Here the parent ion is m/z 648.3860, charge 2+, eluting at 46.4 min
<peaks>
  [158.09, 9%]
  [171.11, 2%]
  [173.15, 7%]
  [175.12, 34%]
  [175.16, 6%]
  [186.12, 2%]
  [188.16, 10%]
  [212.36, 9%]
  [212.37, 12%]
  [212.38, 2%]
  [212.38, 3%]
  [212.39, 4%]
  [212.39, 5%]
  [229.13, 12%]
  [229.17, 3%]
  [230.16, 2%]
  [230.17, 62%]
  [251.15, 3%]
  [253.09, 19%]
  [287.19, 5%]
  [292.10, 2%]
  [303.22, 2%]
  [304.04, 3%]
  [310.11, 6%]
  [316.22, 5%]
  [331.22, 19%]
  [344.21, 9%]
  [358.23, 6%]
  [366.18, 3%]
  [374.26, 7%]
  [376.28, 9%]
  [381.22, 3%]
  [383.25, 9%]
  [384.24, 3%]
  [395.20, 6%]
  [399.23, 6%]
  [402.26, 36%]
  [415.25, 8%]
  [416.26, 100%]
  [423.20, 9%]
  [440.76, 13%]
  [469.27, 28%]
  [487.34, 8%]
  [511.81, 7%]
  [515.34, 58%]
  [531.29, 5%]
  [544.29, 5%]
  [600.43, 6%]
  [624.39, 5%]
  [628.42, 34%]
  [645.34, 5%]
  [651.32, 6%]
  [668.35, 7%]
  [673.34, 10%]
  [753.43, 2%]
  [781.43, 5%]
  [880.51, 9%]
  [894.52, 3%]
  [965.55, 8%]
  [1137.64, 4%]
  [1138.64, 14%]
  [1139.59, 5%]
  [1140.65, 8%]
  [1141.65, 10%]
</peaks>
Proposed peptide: [TMT6plex]-TALIHDGLAR, probability 0.99
Theoretical neutral mass: 1294.7560 Da
Precursor error: +1.1 ppm
Bonds covered: 8 of 9
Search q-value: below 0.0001
Protein match: Small ribosomal subunit protein eS12 (Rps12, P63323)
Peak annotations:
175.12: y1+
416.26: y4+
531.29: y5+
668.35: y6+
781.43: y7+
894.52: y8+
965.55: y9+
331.22: b1+
402.26: b2+
515.34: b3+
628.42: b4+
383.25: b5++
880.51: b6+
440.76: b6++
469.27: b7++
158.09: y1-NH3+
229.13: y2-NH3+
399.23: y4-NH3+
651.32: y6-NH3+
384.24: b2-H2O+
303.22: a1+
374.26: a2+
487.34: a3+
600.43: a4+
171.11: int(GL)
251.15: int(IH)
253.09: int(HD)
310.11: int(HDG)
366.18: int(IHD)
423.20: int(IHDG)
230.17: cleaved tag

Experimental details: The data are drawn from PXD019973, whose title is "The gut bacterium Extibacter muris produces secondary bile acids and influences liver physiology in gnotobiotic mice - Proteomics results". Taxon: Mus musculus. Sample conditions: material: liver. Digest: trypsin. Instrument | Q Exactive HF.